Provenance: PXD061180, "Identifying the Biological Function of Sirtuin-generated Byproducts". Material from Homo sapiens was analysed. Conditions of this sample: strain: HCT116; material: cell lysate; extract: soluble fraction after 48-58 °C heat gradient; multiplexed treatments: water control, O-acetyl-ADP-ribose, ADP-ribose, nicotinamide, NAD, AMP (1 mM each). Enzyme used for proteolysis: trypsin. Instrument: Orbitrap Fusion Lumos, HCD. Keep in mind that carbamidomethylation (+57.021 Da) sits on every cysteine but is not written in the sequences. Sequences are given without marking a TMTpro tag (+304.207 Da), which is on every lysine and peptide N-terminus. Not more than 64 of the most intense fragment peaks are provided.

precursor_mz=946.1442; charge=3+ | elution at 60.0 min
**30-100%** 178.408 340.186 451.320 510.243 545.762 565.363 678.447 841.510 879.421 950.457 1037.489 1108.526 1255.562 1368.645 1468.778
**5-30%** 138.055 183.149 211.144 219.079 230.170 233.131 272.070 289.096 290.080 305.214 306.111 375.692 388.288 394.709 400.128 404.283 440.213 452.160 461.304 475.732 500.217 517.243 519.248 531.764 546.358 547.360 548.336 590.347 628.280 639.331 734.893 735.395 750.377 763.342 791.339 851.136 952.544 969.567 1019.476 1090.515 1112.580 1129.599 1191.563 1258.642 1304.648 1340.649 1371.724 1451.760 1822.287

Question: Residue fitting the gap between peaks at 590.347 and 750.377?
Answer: Subtraction gives 160.030, which matches the residue mass of cysteine (C) with carbamidomethylation (160.031).

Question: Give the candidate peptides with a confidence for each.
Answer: VGECEASAM(+15.99)LPLECQYLNK
Confidence in the match: high, 99%

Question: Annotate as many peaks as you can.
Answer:
451.320: y1
565.363: y2
678.447: y3
841.510: y4
969.567: y5
1129.599: y6
1258.642: y7
1371.724: y8
1468.778: y9
734.893: y9++
404.283: b1
461.304: b2
590.347: b3
750.377: b4
879.421: b5
950.457: b6
1037.489: b7
1108.526: b8
1255.562: b9
1368.645: b10
548.336: y2-NH3
952.544: y5-NH3
1112.580: y6-NH3
1451.760: y9-NH3
1019.476: b7-H2O
1090.515: b8-H2O
1191.563: b9-CH4SO
1304.648: b10-CH4SO
1340.649: a10
183.149: LP-CO internal
211.144: LP internal
219.079: AM(+15.99) internal
272.070: EC-H2O internal
289.096: CQ internal
290.080: EC internal
306.111: SAM(+15.99) internal
340.186: PLE internal
452.160: CQY internal
500.217: PLEC internal
628.280: PLECQ internal
791.339: PLECQY internal
305.214: intact tag
735.395: y9++ iso1

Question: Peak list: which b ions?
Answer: b1, b2, b3, b4, b5, b6, b7, b8, b9 and b10.